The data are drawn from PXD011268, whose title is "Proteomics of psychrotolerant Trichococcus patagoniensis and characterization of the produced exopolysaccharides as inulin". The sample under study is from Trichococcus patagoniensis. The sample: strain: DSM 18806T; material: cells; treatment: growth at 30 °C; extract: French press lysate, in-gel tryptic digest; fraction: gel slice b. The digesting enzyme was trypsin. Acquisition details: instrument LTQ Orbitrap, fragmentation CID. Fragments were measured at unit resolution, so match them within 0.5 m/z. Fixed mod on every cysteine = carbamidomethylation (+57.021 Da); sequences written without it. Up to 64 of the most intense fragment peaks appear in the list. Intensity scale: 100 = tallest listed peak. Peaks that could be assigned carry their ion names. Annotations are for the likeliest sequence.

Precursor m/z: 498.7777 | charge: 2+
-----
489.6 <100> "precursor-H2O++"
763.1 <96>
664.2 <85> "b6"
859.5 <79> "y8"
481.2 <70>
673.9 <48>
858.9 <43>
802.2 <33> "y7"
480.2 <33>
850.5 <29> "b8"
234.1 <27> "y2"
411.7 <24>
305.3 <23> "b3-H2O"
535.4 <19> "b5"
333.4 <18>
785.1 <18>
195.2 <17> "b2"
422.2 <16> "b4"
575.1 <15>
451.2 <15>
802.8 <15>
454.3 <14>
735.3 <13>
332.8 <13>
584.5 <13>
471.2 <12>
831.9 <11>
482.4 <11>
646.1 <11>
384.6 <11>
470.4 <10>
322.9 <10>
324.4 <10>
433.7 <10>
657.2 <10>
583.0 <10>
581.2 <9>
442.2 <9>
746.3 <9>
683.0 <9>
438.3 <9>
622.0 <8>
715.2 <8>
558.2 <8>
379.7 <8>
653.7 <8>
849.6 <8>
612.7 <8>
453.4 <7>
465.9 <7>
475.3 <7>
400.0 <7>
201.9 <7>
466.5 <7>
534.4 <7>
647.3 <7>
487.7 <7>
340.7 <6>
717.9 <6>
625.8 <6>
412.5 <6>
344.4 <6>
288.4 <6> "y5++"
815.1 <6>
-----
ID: HGQVLEVSK
Confidence: confident
Formula: C43H73N13O14; Matched intensity: 36%; Bonds covered: 7 of 8; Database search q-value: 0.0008; Species: Trichococcus patagoniensis; Measured neutral mass: 995.541 Da; Residues whose order the peaks leave open: Q3-V4